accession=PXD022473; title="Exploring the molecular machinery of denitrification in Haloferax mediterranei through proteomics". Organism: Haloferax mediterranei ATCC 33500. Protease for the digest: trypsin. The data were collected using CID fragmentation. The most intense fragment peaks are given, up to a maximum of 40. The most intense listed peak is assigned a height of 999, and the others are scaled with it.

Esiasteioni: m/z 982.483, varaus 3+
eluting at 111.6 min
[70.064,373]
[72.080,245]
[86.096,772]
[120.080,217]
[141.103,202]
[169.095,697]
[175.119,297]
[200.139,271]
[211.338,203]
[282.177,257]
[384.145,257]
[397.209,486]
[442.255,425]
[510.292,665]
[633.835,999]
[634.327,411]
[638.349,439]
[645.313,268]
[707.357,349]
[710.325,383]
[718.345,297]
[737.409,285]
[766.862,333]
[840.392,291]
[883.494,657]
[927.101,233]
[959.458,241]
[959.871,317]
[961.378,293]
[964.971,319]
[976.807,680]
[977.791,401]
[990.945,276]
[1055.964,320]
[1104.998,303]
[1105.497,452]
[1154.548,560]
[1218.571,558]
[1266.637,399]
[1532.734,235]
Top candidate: APIDIQVVEGMDEIFPGNDPELQGALR with a sodium ion in place of a proton (+21.982 Da); the site is not settled
Confidence: toss-up, 40%
Lower-ranked matches: nothing close
Neutral mass: 2944.427 Da
Annotation: 70.06 Imm-P | 72.08 Imm-V | 86.10 Imm-L/I | 120.08 Imm-F | 141.10 a2 | 169.10 b2 | 175.12 y1 | 282.18 b3 | 397.21 b4 | 442.26 y8(2+) | 510.29 b5 | 633.84 y12(2+) | 638.35 b6 | 707.36 y13(2+) | 737.41 b7 | 883.49 y8 | 976.81 p-NH3(3+) | 990.95 y18(2+) | 1105.00 y20(2+) | 1105.50 y20(2+) isotope | 1154.55 y21(2+) | 1218.57 y22(2+) | 1266.64 y12 | 1532.73 b14